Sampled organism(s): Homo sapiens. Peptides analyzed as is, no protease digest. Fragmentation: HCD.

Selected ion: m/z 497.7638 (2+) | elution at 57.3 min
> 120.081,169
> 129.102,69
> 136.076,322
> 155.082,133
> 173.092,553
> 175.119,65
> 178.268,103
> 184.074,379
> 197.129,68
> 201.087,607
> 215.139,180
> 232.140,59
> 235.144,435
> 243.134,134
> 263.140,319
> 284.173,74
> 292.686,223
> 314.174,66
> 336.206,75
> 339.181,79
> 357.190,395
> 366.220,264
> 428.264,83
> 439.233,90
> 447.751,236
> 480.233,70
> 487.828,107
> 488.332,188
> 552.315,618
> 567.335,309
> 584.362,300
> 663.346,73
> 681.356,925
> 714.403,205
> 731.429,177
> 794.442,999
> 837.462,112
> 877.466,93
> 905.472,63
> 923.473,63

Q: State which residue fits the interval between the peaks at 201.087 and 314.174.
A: Gap: 113.087 | Match: leucine or isoleucine (L/I) | Residue mass: 113.084

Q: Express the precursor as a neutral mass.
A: Taking the proton mass 1.00728 off the m/z and then multiplying by 2 gives 993.513 Da.

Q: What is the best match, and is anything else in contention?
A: AEIEIRTY (secure)

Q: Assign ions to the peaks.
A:
794.442 → y6+
681.356 → y5+
552.315 → y4+
201.087 → b2+
173.092 → a2+
136.076 → imm(Y)
215.139 → int(EI-CO)
243.134 → int(EI)
439.233 → y3+
663.346 → y5-H2O+
314.174 → b3+
905.472 → y7-H2O+
923.473 → y7+

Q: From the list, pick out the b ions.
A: b2 and b3.

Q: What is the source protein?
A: Intermembrane lipid transfer protein VPS13A (VPS13A, Q96RL7), residues 915 to 922.

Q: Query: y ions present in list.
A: y3, y4, y5, y6 and y7.

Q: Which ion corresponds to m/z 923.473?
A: Identity of m/z 923.473: y7+ - the last 7 residues (EIEIRTY), charge 1+.